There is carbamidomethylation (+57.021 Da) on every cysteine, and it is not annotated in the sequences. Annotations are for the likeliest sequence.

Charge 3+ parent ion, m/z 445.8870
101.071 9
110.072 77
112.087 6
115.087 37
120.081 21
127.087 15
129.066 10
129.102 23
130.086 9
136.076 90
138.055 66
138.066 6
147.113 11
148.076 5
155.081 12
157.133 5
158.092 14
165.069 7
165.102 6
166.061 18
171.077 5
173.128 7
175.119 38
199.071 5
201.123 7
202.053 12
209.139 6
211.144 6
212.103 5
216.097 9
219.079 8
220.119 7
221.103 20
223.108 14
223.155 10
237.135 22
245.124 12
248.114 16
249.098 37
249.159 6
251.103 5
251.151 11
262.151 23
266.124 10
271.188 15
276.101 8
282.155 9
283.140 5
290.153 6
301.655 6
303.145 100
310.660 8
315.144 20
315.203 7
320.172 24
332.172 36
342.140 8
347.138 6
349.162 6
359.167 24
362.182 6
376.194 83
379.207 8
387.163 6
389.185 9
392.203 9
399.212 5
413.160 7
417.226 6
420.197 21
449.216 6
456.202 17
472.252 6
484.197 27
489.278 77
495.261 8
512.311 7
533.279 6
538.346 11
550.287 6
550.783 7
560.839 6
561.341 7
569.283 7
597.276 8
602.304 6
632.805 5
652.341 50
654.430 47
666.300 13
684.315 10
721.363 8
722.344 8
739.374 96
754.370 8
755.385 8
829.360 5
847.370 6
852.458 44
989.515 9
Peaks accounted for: 175.119 -> y_1 +R; 262.151 -> y_2 +S; 376.194 -> y_3 +N; 489.278 -> y_4 +L; 652.341 -> y_5 +Y; 739.374 -> y_6 +S; 852.458 -> y_7 +I; 989.515 -> y_8 +H; 495.261 -> y_8 2+; 632.805 -> y_10 2+ +M(ox)Q; 219.079 -> b_2 +AM(ox); 347.138 -> b_3 +Q; 484.197 -> b_4 +H; 597.276 -> b_5 +I; 684.315 -> b_6 +S; 847.370 -> b_7 +Y; 158.092 -> y_1-NH3; 245.124 -> y_2-NH3; 359.167 -> y_3-NH3; 472.252 -> y_4-NH3; 721.363 -> y_6-H2O; 722.344 -> y_6-NH3; 550.287 -> y_9-H2O 2+; 550.783 -> y_9-NH3 2+; 155.081 -> b_2-CH4SO; 283.140 -> b_3-CH4SO; 420.197 -> b_4-CH4SO; 533.279 -> b_5-CH4SO; 666.300 -> b_6-H2O; 829.360 -> b_7-H2O; 456.202 -> a_4; 569.283 -> a_5; 173.128 -> int(IS-CO); 201.123 -> int(IS); 223.108 -> int(SY-CO); 223.155 -> int(HI-CO); 251.103 -> int(SY); 251.151 -> int(HI); 266.124 -> int(QH); 276.101 -> int(M(ox)Q); 379.207 -> int(QHI); 413.160 -> int(M(ox)QH); 101.071 -> imm Q; 110.072 -> imm H; 112.087 -> imm R-NH3; 136.076 -> imm Y
Possible sequences:
1. AM(ox)QHISYLNSR	99%
Modifications: oxidation on M2 | Molecular formula: C56H90N18O18S | Mass error: -0.7 ppm | Backbone bonds with an ion: 10 of 10 | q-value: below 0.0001 | Protein: Calsyntenin-1 (CLSTN1, O94985) | Protein positions: 601-611 | Species: Homo sapiens | Precursor neutral mass: 1334.639 Da

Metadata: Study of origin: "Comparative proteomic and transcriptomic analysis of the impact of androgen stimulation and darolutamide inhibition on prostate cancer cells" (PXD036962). The specimen is from Homo sapiens. Experimental condition: strain: VCaP; material: prostate cancer cell line. Protease: trypsin. MS/MS on Q Exactive Plus, fragmentation by HCD.